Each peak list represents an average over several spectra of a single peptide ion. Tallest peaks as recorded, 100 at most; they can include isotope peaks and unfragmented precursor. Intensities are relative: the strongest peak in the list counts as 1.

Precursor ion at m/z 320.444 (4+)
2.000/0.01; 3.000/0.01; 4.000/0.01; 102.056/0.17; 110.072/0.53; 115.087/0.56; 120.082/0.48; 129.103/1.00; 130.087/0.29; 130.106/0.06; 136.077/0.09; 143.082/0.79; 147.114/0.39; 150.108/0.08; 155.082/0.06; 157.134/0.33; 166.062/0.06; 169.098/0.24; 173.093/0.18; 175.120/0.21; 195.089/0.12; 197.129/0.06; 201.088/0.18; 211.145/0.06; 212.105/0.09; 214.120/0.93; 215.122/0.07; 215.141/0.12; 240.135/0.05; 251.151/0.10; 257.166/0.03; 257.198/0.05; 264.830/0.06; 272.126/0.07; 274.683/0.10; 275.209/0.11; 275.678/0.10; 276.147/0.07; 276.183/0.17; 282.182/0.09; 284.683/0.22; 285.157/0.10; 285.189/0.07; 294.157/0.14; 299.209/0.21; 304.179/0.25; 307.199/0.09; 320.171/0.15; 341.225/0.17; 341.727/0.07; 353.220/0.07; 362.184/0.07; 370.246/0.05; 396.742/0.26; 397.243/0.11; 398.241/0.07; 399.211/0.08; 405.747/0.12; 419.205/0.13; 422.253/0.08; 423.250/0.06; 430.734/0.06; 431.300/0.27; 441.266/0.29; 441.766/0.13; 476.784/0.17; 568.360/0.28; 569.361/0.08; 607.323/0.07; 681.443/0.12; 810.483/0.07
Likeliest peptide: AAALAAEIHGVKK
Probability correct: 99%
Close rivals: none
PTMs: none; Molecular formula: C57H99N17O16; Intensity explained: 68%; Bond coverage: 10 of 12; Organism: Escherichia coli; Residues whose order the peaks leave open: G10-V11
Ion assignments: 102.056 immonium E, 110.072 immonium H, 115.087 a2, 129.103 y1-H2O, 130.087 y1-NH3, 130.106 y1-H2O isotope, 143.082 b2, 147.114 y1, 173.093 internal-AE-CO, 195.089 internal-HG, 201.088 internal-AE, 214.120 b3, 215.122 b3 isotope, 251.151 internal-IH, 257.198 y2-H2O, 272.126 internal-AAE, 275.209 y2, 284.683 y5^2+, 285.189 internal-GVK, 294.157 internal-HGV, 341.225 y6^2+, 341.727 y6^2+ isotope, 370.246 a5, 396.742 y7-H2O^2+, 397.243 y7-H2O^2+ isotope, 398.241 b5, 405.747 y7^2+, 422.253 internal-HGVK, 431.300 y4, 441.266 y8^2+, 441.766 y8^2+ isotope, 476.784 y9^2+, 568.360 y5, 569.361 y5 isotope, 681.443 y6, 810.483 y7

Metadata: Source organism: Escherichia coli. Note that fragmentation was by HCD.